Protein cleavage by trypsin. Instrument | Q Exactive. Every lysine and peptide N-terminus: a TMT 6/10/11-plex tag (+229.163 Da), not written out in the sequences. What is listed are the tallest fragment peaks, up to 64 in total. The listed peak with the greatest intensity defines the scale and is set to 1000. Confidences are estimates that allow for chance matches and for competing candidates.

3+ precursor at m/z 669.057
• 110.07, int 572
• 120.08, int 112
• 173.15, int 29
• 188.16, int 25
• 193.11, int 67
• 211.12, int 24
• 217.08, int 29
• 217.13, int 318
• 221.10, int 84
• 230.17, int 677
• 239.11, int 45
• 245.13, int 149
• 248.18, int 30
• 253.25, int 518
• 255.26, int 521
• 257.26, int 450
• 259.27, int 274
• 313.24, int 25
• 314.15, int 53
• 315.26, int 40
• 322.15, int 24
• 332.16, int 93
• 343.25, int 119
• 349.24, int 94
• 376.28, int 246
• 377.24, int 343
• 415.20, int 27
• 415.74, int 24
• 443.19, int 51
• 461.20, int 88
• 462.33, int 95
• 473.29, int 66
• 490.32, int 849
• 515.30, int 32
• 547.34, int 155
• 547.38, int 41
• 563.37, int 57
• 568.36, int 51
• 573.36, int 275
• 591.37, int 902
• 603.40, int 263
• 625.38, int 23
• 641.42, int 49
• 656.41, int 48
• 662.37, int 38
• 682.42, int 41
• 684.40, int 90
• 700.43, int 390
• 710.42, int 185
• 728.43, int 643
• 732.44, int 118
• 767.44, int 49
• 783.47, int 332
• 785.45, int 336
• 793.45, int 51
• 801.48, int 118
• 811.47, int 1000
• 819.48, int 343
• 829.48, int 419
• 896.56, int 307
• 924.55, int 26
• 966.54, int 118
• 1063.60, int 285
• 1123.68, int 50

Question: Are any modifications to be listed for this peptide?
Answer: The answer is no.

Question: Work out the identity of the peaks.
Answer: y1 +K at 376.28 | y3 +IN at 603.40 | y4 +E at 732.44 | y5 +S at 819.48 | y6 +F at 966.54 | y7 +P at 1063.60 | b1 +F at 377.24 | b2 +I at 490.32 | b3 +T at 591.37 | b4 +H at 728.43 | b5 +T at 829.48 | y2-NH3 at 473.29 | b3-H2O at 573.36 | b4-H2O at 710.42 | b5-H2O at 811.47 | b6-H2O at 924.55 | a1 at 349.24 | a2 at 462.33 | a3 at 563.37 | a4 at 700.43 | a5 at 801.48 | int(TH-CO) at 211.12 | int(SE) at 217.08 | int(PF-CO) at 217.13 | int(TH-H2O) at 221.10 | int(TH) at 239.11 | int(PF) at 245.13 | int(PFS-H2O) at 314.15 | int(PFS) at 332.16 | int(PFSE) at 461.20 | imm H at 110.07 | imm F at 120.08 | tag ion at 230.17

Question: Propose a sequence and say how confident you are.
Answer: FITHTIPFSEINK - 0.99

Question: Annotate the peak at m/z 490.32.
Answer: Peak m/z 490.32 -> b2: the first 2 residues (FI), charge 1+.

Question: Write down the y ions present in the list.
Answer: y1, y3, y4, y5, y6 and y7.